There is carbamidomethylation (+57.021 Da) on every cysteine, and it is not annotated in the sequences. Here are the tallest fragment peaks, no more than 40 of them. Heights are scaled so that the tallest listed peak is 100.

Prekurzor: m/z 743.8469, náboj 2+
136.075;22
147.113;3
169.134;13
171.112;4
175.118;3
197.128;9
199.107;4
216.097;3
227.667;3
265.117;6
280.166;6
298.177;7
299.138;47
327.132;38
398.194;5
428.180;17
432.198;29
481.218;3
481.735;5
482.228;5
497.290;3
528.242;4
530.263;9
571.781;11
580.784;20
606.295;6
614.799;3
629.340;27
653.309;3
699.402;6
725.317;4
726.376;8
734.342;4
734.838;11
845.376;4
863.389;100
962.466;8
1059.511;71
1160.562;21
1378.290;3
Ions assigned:
  136.08 Y immonium
  147.11 y(1)
  169.13 int PV-CO
  171.11 int TP-CO
  197.13 int PV
  199.11 int TP
  265.12 int YT
  280.17 int TPV-H2O
  298.18 int TPV
  299.14 a(2)
  327.13 b(2)
  428.18 b(3)
  432.20 y(8)++
  481.74 y(9)++
  530.26 y(10)++
  571.78 y(11)-H2O++
  580.78 y(11)++
  606.30 b(5)-H2O
  653.31 y(12)-H2O++
  734.84 prec-H2O++
  845.38 y(8)-H2O
  863.39 y(8)
  962.47 y(9)
  1059.51 y(10)
  1160.56 y(11)
First choice: YYTPVPCESATAK 90%
Modifications: only the fixed ones; Formula: C66H99N15O22S; Calculated mass: 1485.6810 Da; Error: -1.2 ppm; Explained intensity: 85%; Protein's organism: Homo sapiens; Observed mass: 1485.679 Da; Order taken from the database: P6-A12

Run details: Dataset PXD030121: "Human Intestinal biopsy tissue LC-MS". Origin (species): Homo sapiens. Experimental condition: material: colon biopsy tissue; clinical group: severe ulcerative colitis; treatment: none (no infliximab history). Proteolytic enzyme: trypsin. The instrument in this experiment was Orbitrap Exploris 480; ions were fragmented by HCD.